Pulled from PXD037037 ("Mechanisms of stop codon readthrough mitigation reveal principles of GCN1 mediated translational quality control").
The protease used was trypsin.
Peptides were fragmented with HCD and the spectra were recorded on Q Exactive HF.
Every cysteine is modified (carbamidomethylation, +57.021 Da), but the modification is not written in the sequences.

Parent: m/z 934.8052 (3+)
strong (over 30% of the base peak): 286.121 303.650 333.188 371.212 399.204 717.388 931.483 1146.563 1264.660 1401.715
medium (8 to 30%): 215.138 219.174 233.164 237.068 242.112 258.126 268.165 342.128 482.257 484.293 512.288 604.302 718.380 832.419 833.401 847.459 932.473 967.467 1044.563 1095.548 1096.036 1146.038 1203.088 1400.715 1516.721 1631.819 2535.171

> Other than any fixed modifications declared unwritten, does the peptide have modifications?
Modifications to report: none.

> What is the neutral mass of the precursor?
Result 2801.394 Da; calc: (m/z − 1.00728) × 3.

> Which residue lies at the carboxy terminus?
Arginine, written R.

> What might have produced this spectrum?
1. PGMLLTGTVSSLEDHGYLVDIGVDGTR (0.99)

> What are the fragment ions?
b_3 286.121
y_3 333.188
y_7 717.388
b_4 399.204
y_12 1264.660
a_4 371.212
y_9 931.483
y_6 604.302
y_8 832.419
y_10 1044.563
b_5 512.288
int LT 215.138
a_3 258.126
a_5 484.293
y_14 1516.721